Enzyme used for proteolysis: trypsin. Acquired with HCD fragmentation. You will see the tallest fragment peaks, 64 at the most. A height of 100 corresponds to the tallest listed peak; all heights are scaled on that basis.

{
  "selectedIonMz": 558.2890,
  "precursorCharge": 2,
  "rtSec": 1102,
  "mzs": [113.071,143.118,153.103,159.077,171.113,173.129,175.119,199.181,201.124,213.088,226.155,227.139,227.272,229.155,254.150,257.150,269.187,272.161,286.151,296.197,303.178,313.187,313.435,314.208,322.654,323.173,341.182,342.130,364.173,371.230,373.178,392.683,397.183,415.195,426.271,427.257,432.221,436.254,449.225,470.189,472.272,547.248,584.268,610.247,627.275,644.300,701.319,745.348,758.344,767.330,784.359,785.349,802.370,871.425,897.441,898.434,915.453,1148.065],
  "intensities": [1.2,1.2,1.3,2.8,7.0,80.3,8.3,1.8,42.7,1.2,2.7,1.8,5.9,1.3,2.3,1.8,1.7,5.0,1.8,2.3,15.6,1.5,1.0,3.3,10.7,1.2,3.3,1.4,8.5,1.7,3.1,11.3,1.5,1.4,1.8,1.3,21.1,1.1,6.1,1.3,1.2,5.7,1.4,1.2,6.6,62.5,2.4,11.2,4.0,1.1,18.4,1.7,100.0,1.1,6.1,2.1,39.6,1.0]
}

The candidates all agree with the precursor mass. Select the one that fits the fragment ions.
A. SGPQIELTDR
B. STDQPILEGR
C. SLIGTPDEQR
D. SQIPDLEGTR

C, sequence SLIGTPDEQR.

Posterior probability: 0.99
Explained peaks:
ion	m/z
int. IG-28	143.118
int. GT	159.077
int. IG	171.113
a2	173.129
y1	175.119
b2	201.124
int. PD	213.088
int. IGT-18	254.150
int. IGT	272.161
y2-17	286.151
b3-18	296.197
y2	303.178
b3	314.208
y5^2	322.654
int. PDE	342.130
y6-18^2	364.173
b4	371.230
y6^2	373.178
y7-18^2	392.683
y3-17	415.195
y3	432.221
y8-18^2	449.225
int. PDEQ	470.189
y4	547.248
y5-17	627.275
y5	644.300
y6	745.348
y7-18	784.359
y7-17	785.349
y7	802.370
y8-18	897.441
y8-17	898.434
y8	915.453